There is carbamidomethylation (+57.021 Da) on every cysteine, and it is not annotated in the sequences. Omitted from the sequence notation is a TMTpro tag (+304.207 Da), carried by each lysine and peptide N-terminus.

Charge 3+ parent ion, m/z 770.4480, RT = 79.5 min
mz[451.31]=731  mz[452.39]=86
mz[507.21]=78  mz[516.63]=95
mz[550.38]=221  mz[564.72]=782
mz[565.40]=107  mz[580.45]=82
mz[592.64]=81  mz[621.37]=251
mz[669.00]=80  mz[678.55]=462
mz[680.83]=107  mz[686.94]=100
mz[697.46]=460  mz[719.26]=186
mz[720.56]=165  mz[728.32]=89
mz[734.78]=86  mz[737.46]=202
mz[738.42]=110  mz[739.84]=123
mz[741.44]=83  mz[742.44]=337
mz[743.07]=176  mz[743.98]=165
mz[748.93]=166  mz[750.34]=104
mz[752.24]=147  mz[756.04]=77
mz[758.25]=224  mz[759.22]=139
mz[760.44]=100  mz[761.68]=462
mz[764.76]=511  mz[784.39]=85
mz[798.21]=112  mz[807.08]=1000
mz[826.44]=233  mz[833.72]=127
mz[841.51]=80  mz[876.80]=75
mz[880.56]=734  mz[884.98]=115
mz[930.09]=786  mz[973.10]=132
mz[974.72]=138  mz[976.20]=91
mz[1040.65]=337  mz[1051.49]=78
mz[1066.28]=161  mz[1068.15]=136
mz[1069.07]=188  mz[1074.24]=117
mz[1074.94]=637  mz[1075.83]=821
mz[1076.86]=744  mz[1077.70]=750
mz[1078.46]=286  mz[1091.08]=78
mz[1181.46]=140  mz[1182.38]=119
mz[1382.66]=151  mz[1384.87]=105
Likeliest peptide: KFEDINQEFVK (near certain, 99%)
Molecular formula: C88[13C]21H172N18[15N]6O29
Calculated mass: 2308.3249 Da
Precursor mass error: -1.2 ppm
Intensity explained: 44%
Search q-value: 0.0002
Protein's organism: Homo sapiens
Order not shown by the fragments: F2-E3
Ion assignments: 451.31 is y1, 452.39 is y1 iso1, 507.21 is b3 2+, 550.38 is y2, 564.72 is b4 2+, 621.37 is b5 2+, 678.55 is b6 2+, 697.46 is y3, 737.46 is b1, 738.42 is b1 iso1, 742.44 is b7 2+, 764.76 is precursor-H2O 3+, 807.08 is b8 2+, 826.44 is y4, 880.56 is b9 2+, 930.09 is b10 2+, 1051.49 is y6-NH3

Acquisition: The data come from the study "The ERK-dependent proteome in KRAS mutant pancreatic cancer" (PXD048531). The sample analysed here came from Homo sapiens. Experimental condition: material: cultured cells; health: pancreatic ductal adenocarcinoma (KRAS mutant); extract: total peptides (global proteome); multiplexed conditions: SCH772984 1 uM vs vehicle (DMSO), 1 h and 24 h; fraction: 8. The digest was prepared with trypsin. Peptides were fragmented with CID and the spectra were recorded on Orbitrap Fusion Lumos. Expect fragment mass errors of up to 0.5 m/z.